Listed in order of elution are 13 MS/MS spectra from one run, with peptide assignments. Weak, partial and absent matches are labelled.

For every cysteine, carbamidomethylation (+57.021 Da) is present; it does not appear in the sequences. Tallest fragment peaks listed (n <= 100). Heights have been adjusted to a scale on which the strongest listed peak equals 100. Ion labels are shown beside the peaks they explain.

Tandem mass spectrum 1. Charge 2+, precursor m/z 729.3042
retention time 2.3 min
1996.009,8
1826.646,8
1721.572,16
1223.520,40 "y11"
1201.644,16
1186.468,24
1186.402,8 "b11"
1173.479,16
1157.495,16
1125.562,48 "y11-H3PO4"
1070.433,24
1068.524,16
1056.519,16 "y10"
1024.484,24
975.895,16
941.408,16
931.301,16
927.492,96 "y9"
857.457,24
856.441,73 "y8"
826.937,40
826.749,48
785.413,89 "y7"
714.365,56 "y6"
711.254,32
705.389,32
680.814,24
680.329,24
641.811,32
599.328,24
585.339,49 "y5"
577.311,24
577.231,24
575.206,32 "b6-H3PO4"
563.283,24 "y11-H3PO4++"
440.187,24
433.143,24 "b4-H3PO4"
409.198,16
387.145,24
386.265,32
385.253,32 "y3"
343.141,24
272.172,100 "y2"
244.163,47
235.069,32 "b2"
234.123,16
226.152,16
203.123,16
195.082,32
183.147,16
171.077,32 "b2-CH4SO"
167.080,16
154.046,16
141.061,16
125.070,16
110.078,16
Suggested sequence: SM[Oxidation]S[Phospho]EAAAEAELPR, probability 99%
Theoretical neutral mass: 1456.5905 Da; Error: +2.3 ppm

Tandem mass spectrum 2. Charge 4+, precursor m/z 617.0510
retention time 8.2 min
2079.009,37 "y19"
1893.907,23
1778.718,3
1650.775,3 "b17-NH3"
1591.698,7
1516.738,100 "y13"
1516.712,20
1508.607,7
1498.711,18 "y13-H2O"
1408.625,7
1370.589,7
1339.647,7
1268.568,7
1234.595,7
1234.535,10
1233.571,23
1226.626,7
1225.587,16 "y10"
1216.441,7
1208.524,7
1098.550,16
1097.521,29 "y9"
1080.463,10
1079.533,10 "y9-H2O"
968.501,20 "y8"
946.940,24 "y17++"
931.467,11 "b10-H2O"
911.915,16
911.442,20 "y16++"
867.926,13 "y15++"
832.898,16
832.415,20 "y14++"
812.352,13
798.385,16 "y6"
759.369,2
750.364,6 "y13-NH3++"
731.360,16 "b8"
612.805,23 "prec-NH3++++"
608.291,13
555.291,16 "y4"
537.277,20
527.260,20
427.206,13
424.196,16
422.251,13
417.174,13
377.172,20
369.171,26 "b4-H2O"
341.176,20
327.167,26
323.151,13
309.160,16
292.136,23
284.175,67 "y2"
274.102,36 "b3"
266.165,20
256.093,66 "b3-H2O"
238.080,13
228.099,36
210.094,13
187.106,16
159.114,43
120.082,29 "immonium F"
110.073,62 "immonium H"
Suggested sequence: DGTISVASAFPGHQEAVQDRDHK, probability 99%
Theoretical neutral mass: 2464.1731 Da; Error: +0.7 ppm

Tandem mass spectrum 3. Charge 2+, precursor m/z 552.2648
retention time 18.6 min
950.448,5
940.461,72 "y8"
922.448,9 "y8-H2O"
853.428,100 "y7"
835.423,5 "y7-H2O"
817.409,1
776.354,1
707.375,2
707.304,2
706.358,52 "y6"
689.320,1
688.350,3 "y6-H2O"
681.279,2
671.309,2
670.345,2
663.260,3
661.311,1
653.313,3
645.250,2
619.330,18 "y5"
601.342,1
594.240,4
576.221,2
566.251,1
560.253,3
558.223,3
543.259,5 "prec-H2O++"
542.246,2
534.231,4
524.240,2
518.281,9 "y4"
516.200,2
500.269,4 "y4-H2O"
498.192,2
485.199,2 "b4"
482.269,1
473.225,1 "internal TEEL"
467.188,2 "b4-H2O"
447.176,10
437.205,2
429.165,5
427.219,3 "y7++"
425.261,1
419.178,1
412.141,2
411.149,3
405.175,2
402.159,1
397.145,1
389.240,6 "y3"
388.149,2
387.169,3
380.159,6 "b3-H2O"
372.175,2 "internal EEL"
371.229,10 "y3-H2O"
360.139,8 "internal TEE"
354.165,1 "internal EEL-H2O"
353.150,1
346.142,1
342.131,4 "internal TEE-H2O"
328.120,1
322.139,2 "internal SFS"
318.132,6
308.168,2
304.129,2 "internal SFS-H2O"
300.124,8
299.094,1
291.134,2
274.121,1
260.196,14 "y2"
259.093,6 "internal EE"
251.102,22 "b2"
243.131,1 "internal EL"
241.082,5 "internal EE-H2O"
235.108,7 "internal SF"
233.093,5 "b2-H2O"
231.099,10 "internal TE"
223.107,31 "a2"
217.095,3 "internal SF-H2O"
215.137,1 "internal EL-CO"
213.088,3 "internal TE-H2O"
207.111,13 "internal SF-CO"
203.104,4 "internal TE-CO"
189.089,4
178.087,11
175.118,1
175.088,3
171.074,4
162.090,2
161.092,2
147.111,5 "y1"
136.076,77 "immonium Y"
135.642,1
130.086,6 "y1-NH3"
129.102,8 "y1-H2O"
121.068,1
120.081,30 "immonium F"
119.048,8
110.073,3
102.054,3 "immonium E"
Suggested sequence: YSFSTEELK, probability 99%
Theoretical neutral mass: 1102.5183 Da; Error: -2.9 ppm

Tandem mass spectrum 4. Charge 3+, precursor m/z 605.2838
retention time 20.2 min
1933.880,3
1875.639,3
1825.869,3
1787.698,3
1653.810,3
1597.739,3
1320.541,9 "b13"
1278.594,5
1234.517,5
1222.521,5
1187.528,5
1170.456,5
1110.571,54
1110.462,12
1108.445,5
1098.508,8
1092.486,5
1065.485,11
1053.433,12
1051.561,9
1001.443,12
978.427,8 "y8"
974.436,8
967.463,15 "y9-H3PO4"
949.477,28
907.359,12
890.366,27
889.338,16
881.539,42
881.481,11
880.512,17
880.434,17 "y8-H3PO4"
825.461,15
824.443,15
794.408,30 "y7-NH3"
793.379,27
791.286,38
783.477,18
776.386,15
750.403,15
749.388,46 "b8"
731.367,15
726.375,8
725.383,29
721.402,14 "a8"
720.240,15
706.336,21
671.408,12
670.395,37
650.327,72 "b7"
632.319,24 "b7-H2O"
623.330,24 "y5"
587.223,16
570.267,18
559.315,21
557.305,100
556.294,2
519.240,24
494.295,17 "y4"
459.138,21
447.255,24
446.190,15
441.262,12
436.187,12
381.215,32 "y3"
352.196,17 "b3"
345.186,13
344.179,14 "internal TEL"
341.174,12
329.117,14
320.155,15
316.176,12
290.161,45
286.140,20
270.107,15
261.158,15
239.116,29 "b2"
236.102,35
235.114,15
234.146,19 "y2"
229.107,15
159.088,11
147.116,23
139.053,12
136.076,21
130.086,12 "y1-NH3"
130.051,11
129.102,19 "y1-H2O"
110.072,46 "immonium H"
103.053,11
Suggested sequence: HTLPSGGVSS[Phospho]STELFSK, probability 70%; else HTLPSGGVSSS[Phospho]TELFSK, probability 25%

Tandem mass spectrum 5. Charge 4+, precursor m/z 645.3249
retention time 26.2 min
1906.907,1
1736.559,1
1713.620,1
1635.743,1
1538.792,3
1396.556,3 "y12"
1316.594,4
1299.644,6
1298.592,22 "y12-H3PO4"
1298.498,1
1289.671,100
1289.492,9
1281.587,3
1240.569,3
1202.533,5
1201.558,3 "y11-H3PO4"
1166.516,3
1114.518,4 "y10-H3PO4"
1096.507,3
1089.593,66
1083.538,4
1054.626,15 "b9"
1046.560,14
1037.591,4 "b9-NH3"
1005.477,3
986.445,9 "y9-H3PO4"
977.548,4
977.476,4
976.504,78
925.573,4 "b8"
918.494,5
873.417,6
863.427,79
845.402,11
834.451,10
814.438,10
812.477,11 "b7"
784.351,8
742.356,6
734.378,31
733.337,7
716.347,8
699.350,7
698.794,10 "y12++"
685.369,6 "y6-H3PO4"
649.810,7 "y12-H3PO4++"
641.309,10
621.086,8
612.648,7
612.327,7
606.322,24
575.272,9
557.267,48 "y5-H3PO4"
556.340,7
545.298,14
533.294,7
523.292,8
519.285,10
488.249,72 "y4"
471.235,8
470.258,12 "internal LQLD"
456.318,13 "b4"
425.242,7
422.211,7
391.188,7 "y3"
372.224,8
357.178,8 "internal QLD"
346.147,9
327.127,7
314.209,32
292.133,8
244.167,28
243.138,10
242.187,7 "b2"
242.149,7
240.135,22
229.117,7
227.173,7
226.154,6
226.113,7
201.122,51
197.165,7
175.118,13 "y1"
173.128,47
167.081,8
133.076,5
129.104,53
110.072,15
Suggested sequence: KLTLQLDLEKPSQGDEKS[Phospho]PSER, probability 99%
Theoretical neutral mass: 2577.2687 Da; Error: +0.7 ppm

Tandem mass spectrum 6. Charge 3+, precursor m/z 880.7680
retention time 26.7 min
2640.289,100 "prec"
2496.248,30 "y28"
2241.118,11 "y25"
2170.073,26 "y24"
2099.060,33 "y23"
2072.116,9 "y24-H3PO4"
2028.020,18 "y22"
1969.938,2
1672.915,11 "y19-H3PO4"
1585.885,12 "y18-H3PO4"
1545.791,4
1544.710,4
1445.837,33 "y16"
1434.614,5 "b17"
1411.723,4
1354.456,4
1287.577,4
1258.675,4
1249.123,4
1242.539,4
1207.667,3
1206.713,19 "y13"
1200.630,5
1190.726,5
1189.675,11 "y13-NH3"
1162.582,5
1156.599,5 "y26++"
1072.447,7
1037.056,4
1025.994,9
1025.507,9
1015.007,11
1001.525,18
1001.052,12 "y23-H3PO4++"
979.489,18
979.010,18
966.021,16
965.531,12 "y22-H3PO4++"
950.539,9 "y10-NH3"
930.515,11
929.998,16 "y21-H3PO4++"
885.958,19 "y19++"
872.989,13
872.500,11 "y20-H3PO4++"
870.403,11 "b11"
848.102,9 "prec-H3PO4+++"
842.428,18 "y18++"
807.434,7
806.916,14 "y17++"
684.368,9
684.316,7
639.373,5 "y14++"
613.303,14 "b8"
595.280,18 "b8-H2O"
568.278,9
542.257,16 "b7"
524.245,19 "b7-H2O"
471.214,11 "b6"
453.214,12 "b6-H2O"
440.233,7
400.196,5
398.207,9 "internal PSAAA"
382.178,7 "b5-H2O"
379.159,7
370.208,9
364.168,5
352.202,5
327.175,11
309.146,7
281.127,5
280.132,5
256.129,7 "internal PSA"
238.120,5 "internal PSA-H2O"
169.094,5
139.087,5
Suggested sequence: GSPSAAAAADASAS[Phospho]PAAPAAAAGGLGRPLR, probability 85%; else something unlisted, probability 15%
Theoretical neutral mass: 2639.2817 Da; Error: +0.2 ppm

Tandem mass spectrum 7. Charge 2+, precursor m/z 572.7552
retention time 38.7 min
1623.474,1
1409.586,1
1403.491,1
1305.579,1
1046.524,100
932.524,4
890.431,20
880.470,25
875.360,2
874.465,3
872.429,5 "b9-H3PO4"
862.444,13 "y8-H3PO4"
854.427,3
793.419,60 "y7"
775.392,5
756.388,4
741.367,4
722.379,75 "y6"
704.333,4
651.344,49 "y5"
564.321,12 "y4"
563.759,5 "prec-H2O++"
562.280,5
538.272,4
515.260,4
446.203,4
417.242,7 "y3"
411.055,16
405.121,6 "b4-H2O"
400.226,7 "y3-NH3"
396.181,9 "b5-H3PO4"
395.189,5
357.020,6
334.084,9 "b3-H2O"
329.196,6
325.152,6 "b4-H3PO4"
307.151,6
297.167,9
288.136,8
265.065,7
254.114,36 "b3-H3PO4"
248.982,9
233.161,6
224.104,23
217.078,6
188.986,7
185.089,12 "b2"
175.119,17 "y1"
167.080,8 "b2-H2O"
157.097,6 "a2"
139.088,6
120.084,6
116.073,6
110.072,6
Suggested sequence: SPS[Phospho]AASFLER, probability 70%; else S[Phospho]PSAASFLER, probability 25%

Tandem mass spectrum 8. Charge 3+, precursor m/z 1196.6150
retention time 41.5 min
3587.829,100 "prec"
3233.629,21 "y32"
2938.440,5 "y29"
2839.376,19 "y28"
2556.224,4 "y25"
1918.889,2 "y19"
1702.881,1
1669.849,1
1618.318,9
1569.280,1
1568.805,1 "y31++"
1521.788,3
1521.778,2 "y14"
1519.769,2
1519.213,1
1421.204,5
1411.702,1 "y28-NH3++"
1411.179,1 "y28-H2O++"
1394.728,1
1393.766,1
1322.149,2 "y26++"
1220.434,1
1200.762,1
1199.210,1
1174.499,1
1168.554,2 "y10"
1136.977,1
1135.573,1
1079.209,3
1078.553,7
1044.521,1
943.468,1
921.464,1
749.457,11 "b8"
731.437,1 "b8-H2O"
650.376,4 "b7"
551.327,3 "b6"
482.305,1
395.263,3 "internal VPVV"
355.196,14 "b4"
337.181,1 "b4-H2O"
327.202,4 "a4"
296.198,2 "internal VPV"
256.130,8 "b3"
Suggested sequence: SPAVPVVVPVSPSPEVQPAGGDGAPKPQPEEQQQGK, probability 90%
Theoretical neutral mass: 3586.8267 Da; Error: -1.0 ppm

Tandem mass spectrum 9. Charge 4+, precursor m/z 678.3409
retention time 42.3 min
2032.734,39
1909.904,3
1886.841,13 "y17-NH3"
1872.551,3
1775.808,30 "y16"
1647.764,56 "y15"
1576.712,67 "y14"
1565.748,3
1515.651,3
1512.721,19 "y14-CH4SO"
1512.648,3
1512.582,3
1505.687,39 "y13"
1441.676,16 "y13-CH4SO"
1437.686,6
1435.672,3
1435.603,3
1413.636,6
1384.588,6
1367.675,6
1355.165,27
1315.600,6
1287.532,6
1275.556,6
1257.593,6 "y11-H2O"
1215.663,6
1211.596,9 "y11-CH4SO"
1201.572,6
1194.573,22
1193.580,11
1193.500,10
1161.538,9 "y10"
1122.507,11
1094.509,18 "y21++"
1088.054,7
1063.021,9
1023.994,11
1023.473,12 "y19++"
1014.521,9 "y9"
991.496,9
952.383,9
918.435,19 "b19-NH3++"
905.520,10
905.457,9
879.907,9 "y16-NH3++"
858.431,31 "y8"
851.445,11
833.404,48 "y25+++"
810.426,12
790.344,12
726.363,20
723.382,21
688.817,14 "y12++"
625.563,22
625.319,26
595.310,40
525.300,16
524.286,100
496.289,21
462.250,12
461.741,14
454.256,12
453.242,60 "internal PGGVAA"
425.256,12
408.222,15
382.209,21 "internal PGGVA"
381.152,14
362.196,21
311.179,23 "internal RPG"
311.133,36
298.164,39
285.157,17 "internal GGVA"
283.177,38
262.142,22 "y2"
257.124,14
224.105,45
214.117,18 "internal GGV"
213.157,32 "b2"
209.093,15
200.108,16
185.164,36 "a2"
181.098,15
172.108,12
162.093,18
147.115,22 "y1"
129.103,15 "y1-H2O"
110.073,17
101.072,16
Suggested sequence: VIPGGVAAAAQQAAETNM[Oxidation]RPGLAEEDK, probability 99%
Theoretical neutral mass: 2709.3392 Da; Error: -1.7 ppm

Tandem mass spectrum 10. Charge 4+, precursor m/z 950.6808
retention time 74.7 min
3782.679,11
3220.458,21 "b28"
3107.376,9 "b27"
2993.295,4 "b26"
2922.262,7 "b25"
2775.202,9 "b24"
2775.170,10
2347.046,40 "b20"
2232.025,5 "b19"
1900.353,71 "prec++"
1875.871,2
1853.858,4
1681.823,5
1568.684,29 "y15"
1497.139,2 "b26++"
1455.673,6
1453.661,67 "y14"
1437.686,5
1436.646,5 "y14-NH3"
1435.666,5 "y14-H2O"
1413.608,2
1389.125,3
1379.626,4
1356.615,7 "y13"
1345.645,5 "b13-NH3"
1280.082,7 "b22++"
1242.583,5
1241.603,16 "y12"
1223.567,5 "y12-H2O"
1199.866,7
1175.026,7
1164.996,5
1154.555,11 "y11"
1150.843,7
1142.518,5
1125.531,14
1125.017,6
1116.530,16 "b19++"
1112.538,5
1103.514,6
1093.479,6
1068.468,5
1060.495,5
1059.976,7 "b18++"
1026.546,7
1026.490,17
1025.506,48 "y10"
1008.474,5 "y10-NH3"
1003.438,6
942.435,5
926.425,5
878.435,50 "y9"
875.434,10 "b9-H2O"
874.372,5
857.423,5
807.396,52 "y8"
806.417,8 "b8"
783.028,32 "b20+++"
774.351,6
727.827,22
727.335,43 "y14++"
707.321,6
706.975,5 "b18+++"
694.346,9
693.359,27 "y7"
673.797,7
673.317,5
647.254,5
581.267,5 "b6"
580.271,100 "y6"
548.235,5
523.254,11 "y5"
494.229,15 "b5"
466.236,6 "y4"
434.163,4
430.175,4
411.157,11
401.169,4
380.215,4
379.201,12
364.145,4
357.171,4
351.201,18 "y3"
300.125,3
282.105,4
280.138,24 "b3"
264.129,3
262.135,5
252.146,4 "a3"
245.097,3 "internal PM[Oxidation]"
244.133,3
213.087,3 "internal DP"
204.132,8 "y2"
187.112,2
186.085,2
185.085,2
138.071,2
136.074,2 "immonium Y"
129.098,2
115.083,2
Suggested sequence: AAHVDSPKSPM[Oxidation]KPEQQY[Phospho]QLDPDSEFANLGGDFGK, probability 70%; else AAHVDSPKS[Phospho]PM[Oxidation]KPEQQYQLDPDSEFANLGGDFGK, probability 25%

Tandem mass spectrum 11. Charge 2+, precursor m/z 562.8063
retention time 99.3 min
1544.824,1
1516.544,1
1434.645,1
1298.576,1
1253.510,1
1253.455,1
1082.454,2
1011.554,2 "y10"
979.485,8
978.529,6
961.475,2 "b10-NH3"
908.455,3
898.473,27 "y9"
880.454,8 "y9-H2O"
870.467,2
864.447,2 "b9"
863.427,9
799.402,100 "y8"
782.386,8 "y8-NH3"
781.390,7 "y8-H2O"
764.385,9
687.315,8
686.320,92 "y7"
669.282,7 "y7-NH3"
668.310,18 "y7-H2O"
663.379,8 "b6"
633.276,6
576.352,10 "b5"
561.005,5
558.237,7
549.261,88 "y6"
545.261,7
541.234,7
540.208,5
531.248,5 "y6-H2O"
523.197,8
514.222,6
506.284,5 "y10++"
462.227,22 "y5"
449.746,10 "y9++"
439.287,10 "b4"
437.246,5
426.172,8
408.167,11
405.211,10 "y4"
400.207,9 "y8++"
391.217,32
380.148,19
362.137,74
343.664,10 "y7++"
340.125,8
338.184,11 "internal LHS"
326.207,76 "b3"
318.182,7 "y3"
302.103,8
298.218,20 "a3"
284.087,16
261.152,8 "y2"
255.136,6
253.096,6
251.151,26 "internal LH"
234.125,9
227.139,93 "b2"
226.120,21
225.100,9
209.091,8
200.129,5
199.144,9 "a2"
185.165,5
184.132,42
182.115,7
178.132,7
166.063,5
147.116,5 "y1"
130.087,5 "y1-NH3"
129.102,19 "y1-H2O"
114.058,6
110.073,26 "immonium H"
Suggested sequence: [Acetyl]-ALVLHSGSGNK, probability 99%
Theoretical neutral mass: 1123.5986 Da; Error: -0.5 ppm

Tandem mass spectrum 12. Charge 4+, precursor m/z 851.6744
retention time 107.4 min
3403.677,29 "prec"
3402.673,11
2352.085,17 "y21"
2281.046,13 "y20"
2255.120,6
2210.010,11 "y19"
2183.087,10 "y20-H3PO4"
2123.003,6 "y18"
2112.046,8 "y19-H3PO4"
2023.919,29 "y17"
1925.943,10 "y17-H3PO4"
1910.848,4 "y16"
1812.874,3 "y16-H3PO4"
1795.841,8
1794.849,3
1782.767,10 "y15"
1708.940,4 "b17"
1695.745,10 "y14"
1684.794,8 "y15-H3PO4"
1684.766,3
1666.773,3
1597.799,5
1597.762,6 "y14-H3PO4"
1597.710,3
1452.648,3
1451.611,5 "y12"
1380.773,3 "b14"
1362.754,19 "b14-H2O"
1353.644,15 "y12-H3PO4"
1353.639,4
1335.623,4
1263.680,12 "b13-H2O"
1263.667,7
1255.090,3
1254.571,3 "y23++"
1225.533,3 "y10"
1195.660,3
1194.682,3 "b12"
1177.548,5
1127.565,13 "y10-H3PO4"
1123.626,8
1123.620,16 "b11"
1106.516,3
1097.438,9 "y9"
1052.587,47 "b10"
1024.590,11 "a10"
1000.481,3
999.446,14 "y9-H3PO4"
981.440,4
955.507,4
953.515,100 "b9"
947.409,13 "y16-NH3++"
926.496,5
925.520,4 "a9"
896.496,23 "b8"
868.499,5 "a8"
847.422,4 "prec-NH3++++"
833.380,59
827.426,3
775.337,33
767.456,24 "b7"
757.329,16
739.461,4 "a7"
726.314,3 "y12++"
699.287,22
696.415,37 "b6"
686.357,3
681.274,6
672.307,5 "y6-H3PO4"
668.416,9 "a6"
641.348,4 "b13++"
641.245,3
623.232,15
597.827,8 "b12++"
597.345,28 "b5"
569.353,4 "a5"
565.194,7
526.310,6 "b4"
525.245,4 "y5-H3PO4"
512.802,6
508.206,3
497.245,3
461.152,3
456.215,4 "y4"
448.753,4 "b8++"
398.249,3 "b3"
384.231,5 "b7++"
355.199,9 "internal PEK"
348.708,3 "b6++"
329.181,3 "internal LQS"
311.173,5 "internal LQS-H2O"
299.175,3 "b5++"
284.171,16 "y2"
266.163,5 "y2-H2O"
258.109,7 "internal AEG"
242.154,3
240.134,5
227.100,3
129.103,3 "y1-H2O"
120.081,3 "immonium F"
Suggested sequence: RQLQAVAEGVAASVLQSPFPEKPTEFS[Phospho]GDHK, probability 95%
Theoretical neutral mass: 3402.6609 Da; Error: +2.2 ppm

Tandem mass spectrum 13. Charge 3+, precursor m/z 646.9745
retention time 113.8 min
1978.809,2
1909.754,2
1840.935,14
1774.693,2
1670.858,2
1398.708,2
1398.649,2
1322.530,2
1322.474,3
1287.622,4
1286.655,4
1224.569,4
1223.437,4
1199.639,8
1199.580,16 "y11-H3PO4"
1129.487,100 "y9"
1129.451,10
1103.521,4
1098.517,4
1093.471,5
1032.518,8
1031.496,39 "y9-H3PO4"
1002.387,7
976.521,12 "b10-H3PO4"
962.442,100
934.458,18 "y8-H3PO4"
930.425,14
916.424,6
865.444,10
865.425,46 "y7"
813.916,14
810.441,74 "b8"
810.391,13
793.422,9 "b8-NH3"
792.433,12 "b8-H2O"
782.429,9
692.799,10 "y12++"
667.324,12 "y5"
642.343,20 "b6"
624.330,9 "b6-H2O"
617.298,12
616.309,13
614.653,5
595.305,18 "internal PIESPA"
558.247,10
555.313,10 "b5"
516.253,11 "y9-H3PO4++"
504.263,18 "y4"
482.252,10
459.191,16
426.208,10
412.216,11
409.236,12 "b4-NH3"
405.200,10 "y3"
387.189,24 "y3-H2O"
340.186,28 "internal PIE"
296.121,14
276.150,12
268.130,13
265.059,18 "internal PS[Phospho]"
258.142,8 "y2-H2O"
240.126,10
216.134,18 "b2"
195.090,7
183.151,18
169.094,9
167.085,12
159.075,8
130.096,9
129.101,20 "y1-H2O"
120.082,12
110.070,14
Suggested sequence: SKPIESPAPS[Phospho]PTYVEEK, probability 99%
Theoretical neutral mass: 1937.9023 Da; Error: -0.3 ppm

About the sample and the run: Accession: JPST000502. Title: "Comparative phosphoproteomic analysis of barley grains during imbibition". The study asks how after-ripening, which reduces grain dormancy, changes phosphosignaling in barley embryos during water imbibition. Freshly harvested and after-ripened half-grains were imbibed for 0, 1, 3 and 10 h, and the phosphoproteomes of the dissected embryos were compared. The sample: organism: Hordeum vulgare; strain: Golden Promise; material: embryo; extract: phosphopeptide enrichment (HAMMOC, titania). Proteolysis: trypsin. Which instrument? TripleTOF 5600.